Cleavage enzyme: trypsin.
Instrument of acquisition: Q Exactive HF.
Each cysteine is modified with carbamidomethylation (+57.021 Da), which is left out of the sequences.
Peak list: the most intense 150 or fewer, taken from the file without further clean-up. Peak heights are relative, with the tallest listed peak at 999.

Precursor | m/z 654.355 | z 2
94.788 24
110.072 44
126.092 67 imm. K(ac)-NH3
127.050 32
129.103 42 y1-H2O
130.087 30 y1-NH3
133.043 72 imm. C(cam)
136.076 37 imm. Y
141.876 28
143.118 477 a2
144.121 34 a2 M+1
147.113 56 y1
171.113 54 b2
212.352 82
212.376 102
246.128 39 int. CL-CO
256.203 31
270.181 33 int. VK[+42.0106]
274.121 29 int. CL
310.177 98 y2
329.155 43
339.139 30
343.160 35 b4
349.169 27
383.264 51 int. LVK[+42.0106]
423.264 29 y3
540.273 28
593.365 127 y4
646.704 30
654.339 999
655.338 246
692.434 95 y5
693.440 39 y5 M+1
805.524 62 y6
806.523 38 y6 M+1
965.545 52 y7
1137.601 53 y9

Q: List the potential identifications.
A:
- GLGDCLVK[+42.0106]IYK (near certain, 99%)